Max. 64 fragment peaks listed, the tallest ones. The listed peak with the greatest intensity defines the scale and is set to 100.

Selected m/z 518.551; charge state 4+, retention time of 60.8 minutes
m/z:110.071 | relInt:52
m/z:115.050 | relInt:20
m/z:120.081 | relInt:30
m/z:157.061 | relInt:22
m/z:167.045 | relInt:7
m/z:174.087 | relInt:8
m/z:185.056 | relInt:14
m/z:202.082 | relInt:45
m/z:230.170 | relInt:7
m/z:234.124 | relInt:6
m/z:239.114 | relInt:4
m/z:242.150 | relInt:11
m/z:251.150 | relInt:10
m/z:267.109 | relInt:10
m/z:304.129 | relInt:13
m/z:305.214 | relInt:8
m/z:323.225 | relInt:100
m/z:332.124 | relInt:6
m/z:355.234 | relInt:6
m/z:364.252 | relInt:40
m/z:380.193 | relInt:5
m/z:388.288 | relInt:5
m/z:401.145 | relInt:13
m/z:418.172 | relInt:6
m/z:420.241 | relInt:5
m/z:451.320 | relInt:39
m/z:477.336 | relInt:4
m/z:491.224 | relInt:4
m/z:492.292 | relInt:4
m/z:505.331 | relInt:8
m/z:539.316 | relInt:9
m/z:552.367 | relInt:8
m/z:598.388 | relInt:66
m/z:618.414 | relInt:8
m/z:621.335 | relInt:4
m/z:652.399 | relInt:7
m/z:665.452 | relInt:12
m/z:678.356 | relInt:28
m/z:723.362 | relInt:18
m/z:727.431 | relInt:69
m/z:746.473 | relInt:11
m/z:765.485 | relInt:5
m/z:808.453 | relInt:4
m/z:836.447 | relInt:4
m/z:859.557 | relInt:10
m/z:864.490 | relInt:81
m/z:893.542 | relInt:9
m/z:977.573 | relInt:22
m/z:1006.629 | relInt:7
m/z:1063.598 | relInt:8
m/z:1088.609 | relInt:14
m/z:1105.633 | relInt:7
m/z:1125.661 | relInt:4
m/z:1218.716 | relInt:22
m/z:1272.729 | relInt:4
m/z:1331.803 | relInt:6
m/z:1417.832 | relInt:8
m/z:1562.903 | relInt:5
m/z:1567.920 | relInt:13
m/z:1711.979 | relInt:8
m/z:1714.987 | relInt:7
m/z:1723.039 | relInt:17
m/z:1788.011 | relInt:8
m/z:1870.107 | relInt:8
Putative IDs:
1. [TMTpro]-SNFSILQLHEFK[TMTpro]: 98%
Mods: a TMTpro tag on the N-terminus and a TMTpro tag on K12
Explained intensity: 51%
Cleavages seen: 8 of 11
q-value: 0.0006
Measured neutral mass: 2070.175 Da
Order not fixed by the main ion series: S1-S4
Fragment matches:
| m/z | ion |
|---|---|
| 451.320 | y1 |
| 598.388 | y2 |
| 727.431 | y3 |
| 864.490 | y4 |
| 977.573 | y5 |
| 1105.633 | y6 |
| 1218.716 | y7 |
| 1331.803 | y8 |
| 1088.609 | y6-17 |
| 723.362 | b4-17 |
| 836.447 | b5-17 |
| 364.252 | a1 |
| 239.114 | int. HE-28 |
| 242.150 | int. LQ |
| 251.150 | int. LH |
| 267.109 | int. HE |
| 355.234 | int. ILQ |
| 380.193 | int. LHE |
| 492.292 | int. LQLH |
| 110.071 | imm. H |
| 120.081 | imm. F |
| 305.214 | tag ion |

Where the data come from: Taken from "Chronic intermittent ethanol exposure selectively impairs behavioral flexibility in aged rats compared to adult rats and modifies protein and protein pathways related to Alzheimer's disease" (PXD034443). Sampled organism(s): Rattus norvegicus. Sample details: material: hippocampus; time: young adult (8 weeks old at start); tmt mix: ethanol gavage and water gavage rats; fraction: 15. Digestion enzyme: trypsin. MS/MS acquired on Q Exactive HF.